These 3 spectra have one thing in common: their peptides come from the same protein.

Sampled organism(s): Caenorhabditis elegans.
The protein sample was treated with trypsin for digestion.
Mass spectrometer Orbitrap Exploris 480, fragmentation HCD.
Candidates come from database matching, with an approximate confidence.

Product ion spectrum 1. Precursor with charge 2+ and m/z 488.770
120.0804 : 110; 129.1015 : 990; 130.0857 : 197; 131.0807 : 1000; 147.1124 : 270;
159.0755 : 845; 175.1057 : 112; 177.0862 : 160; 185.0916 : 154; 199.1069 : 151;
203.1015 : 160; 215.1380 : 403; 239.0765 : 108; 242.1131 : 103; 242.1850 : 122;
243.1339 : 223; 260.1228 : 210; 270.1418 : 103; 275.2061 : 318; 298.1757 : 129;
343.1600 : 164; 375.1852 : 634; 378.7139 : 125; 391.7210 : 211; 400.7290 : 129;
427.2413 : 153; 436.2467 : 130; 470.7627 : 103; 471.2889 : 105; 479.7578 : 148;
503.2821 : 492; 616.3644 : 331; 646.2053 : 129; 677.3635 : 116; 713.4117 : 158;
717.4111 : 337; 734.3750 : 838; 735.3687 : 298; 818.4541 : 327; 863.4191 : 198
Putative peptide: SATTLKPTAS - very strong
Matched peaks:
mz,ion
131.0807,a2
159.0755,b2
375.1852,y4
503.2821,y5
215.1380,TL internal
717.4111,y7
616.3644,y6
818.4541,y8
391.7210,b8-H2O^2
260.1228,b3
343.1600,b4-H2O
177.0862,y2
203.1015,TT internal
185.0916,TT-H2O internal
427.2413,b9-H2O^2
199.1069,PT internal
479.7578,p-H2O^2
436.2467,b9^2
400.7290,b8^2
242.1850,LK internal
175.1057,TT-CO internal
242.1131,b3-H2O
270.1418,PTA internal

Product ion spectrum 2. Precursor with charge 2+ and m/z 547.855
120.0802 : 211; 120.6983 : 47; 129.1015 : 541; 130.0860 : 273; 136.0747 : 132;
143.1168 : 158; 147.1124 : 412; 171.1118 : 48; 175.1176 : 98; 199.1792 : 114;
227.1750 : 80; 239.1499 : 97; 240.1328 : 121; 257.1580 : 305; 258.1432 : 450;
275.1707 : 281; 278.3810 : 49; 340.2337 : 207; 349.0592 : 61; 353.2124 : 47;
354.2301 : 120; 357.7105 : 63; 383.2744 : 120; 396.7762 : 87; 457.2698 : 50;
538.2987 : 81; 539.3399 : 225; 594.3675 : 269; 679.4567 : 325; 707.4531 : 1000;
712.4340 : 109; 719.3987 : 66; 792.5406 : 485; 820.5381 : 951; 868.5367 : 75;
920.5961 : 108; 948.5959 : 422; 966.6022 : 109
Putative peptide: LIRPNIIQK - very strong
Matched peaks:
mz,ion
707.4531,b6
820.5381,b7
129.1015,y1-H2O
792.5406,a7
258.1432,y2-NH3
948.5959,b8
147.1124,y1
679.4567,a6
257.1580,y2-H2O
275.1707,y2
130.0860,y1-NH3
594.3675,b5
539.3399,p-NH3^2
383.2744,b3
354.2301,b6^2
199.1792,a2
712.4340,y6
920.5961,a8
227.1750,b2
868.5367,y7

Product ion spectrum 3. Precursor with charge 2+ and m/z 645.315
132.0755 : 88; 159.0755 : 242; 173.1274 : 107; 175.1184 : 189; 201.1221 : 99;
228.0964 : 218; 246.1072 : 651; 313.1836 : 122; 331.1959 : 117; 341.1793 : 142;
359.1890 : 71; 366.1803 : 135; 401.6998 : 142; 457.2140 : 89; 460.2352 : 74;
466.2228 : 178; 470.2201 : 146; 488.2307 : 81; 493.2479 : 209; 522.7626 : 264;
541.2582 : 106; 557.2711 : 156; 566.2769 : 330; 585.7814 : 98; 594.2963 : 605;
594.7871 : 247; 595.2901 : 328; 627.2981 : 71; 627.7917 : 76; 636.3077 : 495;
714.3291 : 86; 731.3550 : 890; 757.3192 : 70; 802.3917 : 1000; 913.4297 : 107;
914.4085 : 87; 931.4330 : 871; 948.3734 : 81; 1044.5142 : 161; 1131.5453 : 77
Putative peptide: TGSLEAHTNGFR - very strong
Matched peaks:
mz,ion
802.3917,y7
731.3550,y6
931.4330,y8
246.1072,b3
594.2963,y5
636.3077,p-H2O^2
566.2769,y10^2
595.2901,y11^2 M+1
522.7626,y9^2
594.7871,y11^2
159.0755,b2
228.0964,b3-H2O
493.2479,y4
175.1184,y1
466.2228,y8^2
1044.5142,y9
557.2711,y10-H2O^2
470.2201,b5-H2O
341.1793,b4-H2O
401.6998,y7^2
366.1803,y6^2
331.1959,a4
173.1274,SL-CO internal
913.4297,y8-H2O
541.2582,b6-H2O
201.1221,SL internal
585.7814,y11-H2O^2
457.2140,y8-H2O^2
914.4085,y8-NH3
714.3291,y6-NH3
488.2307,b5
1131.5453,y10
460.2352,a5
359.1890,b4

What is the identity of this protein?
FACT complex subunit spt-16 (spt-16, Q9N5R9).

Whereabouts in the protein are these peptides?
LIRPNIIQK (666-674), TGSLEAHTNGFR (677-688), SATTLKPTAS (813-822).

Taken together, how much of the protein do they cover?
31 of 1030 residues, which is 3%.